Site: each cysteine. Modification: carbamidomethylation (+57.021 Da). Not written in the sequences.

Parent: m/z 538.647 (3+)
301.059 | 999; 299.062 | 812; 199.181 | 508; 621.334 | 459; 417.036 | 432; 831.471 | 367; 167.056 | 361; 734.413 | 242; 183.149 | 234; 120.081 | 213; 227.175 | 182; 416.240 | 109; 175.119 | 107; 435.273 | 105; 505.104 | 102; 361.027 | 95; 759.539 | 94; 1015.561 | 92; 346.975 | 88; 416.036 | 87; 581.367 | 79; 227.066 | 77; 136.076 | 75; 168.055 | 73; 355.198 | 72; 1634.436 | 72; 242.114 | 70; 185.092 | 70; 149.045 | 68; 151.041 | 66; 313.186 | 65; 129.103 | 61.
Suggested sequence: LLLGTTPSPLGEFIR [high, 99%]
Mods: none | Intensity explained: 39% | Backbone bonds with an ion: 7 of 14 | Protein: UBA/THIF-type NAD/FAD binding protein (Pden_0037, A1AY10) | Protein positions: 201-215 | Species: Paracoccus denitrificans | Measured neutral mass: 1612.919 Da | Order taken from the database: L3-T6, P7-S8, G11-E12, F13-I14
Peak annotations: {"120.081": "imm F", "175.119": "y1", "199.181": "a2", "227.175": "b2", "355.198": "internal-SPLG", "416.240": "y7^2", "435.273": "y3", "581.367": "b6-H2O", "621.334": "y5", "734.413": "y6", "831.471": "y7", "1015.561": "y9"}

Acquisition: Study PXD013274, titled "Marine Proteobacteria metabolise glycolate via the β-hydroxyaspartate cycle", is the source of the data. Biological source: Paracoccus denitrificans PD1222. Sample details: strain: PD1222; material: cells; time: mid-exponential phase; extract: SDS lysate, tryptic peptides (SP3). Digestion was done with trypsin. Data acquired on Q Exactive.